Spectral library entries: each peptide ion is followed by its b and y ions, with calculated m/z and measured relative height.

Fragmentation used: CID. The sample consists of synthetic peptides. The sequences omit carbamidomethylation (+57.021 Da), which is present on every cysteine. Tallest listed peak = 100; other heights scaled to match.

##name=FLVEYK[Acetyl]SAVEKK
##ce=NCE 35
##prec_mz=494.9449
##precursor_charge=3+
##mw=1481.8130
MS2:
(261.160 11) "b2"
(275.208 1) "y2"
(360.228 1) "b3"
(489.271 1) "b4"
(562.303 11) "y9++"
(611.838 100) "y10++"
(661.388 1) "y6"
(668.380 10) "y11++"

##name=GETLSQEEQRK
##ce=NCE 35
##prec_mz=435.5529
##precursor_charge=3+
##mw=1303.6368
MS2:
(187.071 9) "b2"
(288.119 2) "b3"
(452.728 13) "y7++"
(509.270 9) "y8++"
(560.315 100) "y4"

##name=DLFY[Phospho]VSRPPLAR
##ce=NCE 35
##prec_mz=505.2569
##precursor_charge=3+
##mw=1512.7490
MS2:
(175.119 1) "y1"
(229.118 13) "b2"
(277.176 7) "y5++"
(355.227 4) "y6++"
(359.240 2) "y3"
(376.187 4) "b3"
(398.743 3) "y7++"
(448.277 6) "y8++"
(456.293 7) "y4"
(481.213 15) "b7++"
(553.346 30) "y5"
(569.792 30) "y9++"
(619.216 1) "b4"
(643.326 100) "y10++"
(670.326 2) "b11++"
(699.868 2) "y11++"
(718.285 2) "b5"
(961.418 2) "b7"

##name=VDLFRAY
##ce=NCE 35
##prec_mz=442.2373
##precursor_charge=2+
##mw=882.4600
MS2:
(182.081 6) "y1"
(215.103 43) "b2"
(253.118 5) "y2"
(328.187 22) "b3"
(335.190 13) "y5++"
(351.700 1) "b6++"
(392.703 1) "y6++"
(409.219 17) "y3"
(475.255 5) "b4"
(556.288 48) "y4"
(631.356 5) "b5"
(669.372 100) "y5"
(702.393 12) "b6"
(784.399 16) "y6"

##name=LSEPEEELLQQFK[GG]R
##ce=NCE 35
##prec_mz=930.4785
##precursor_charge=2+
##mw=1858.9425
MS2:
(417.257 9) "y2"
(556.261 1) "b5"
(564.325 21) "y3"
(652.852 2) "y9++"
(685.304 2) "b6"
(692.384 36) "y4"
(765.899 100) "y11++"
(814.346 5) "b7"
(820.442 51) "y5"
(830.420 8) "y12++"
(873.936 12) "y13++"
(933.526 9) "y6"
(1040.515 6) "b9"
(1046.611 21) "y7"
(1168.573 5) "b10"
(1175.653 14) "y8"
(1296.632 4) "b11"
(1304.696 8) "y9"
(1433.738 2) "y10"
(1443.700 2) "b12"
(1530.791 7) "y11"
(1685.838 6) "b13"

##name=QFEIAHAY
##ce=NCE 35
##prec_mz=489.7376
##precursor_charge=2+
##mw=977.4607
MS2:
(182.081 54) "y1"
(231.111 9) "y4++"
(253.118 5) "y2"
(276.134 5) "b2"
(352.174 5) "y6++"
(390.177 30) "y3"
(399.201 25) "b7++"
(405.177 3) "b3"
(461.214 100) "y4"
(518.261 1) "b4"
(574.298 36) "y5"
(589.298 1) "b5"
(703.341 14) "y6"
(726.357 2) "b6"
(797.394 5) "b7"

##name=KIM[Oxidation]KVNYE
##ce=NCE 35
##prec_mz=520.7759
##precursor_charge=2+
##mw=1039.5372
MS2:
(242.186 23) "b2"
(311.124 100) "y2"
(326.669 8) "y5++"
(389.222 85) "b3"
(425.167 58) "y3"
(447.249 81) "b7++"
(456.728 54) "y7++"
(616.385 50) "b5"
(652.330 58) "y5"
(730.428 58) "b6"
(799.365 96) "y6"
(893.491 15) "b7"
(912.450 100) "y7"